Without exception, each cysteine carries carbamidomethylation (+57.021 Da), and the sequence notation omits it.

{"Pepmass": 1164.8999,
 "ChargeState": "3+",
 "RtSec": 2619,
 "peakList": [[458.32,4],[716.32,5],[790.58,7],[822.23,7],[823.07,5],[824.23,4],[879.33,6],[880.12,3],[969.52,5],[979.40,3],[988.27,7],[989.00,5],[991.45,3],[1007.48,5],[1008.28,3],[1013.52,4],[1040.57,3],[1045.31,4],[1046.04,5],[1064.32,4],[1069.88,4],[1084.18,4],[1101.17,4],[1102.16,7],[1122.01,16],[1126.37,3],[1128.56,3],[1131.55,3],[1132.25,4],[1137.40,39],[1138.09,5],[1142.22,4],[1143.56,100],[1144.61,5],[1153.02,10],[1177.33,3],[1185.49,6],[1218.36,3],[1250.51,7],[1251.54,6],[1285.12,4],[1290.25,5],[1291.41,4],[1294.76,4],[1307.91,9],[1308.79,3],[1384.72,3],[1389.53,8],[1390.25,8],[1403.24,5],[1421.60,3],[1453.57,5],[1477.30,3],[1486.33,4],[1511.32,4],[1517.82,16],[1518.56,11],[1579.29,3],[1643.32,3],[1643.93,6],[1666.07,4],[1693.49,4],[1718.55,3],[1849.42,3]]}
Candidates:
1. EINDDKYDAIILNFANPDM[Oxidation]VGHSGM[Oxidation]LEPTIK (confidence 0.99)
PTMs: oxidation on M19 and oxidation on M25; Chemical formula: C152H238N38O52S2; Calculated mass: 3491.6589 Da; Backbone bonds with an ion: 17 of 30; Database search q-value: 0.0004; Taxon: Trichococcus patagoniensis; Order not shown by the fragments: I2-D4, D5-K6, F14-A15, P17-D18, M19-V20, S23-E27, P28-K31
Fragment ions: 458.32 is y4, 716.32 is y13(2+), 822.23 is y15(2+), 879.33 is y16(2+), 991.45 is y9, 1045.31 is y19(2+), 1064.32 is b9, 1102.16 is y20(2+), 1122.01 is y30(3+), 1128.56 is y10, 1177.33 is b10, 1185.49 is y11, 1250.51 is y23(2+), 1307.91 is y24(2+), 1389.53 is y25(2+), 1511.32 is y27(2+), 1517.82 is b13, 1518.56 is b27(2+)

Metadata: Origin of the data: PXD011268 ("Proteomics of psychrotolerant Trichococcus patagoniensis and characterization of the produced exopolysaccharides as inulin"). The sample analysed here came from Trichococcus patagoniensis. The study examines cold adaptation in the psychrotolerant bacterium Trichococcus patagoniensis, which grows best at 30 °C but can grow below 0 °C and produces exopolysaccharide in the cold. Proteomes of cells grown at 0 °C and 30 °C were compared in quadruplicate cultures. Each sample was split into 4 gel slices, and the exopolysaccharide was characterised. Sample conditions: strain: DSM 18806T; material: cells; treatment: growth at 30 °C; extract: French press lysate, in-gel tryptic digest; fraction: gel slice b. Cleaved with trypsin. Spectra were recorded on LTQ Orbitrap using CID fragmentation. MS2 resolution: low (0.5 m/z tolerance).